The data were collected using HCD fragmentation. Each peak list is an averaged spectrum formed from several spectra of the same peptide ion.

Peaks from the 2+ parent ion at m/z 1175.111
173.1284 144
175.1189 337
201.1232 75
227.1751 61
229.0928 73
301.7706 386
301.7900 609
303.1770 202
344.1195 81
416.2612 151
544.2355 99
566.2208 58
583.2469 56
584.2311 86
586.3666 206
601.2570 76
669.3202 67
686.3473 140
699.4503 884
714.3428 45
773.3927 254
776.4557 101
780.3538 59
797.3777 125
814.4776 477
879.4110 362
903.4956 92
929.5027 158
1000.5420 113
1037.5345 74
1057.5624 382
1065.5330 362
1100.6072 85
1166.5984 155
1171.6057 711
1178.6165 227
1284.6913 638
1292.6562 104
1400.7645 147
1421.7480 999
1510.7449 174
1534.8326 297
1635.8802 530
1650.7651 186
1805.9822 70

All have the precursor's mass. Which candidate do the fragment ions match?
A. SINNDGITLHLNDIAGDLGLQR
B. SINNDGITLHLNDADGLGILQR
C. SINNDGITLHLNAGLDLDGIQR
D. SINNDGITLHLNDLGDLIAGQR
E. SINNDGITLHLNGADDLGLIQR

Answer: E

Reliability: near certain, 99%
What each peak is: 173.1284 a2, 175.1189 y1, 201.1232 b2, 227.1751 int. LI, 229.0928 int. NN, 303.1770 y2, 344.1195 int. NND, 416.2612 y3, 544.2355 b5, 583.2469 b6-H2O, 584.2311 b6-NH3, 586.3666 y5, 601.2570 b6, 686.3473 a7, 699.4503 y6, 714.3428 b7, 797.3777 b8-H2O, 814.4776 y7, 903.4956 y17(2+), 929.5027 y8, 1000.5420 y9, 1037.5345 a10, 1057.5624 y10, 1065.5330 b10, 1166.5984 prec-NH3(2+), 1171.6057 y11, 1178.6165 b11, 1284.6913 y12, 1292.6562 b12, 1421.7480 y13, 1534.8326 y14, 1635.8802 y15, 1650.7651 b16, 1805.9822 y17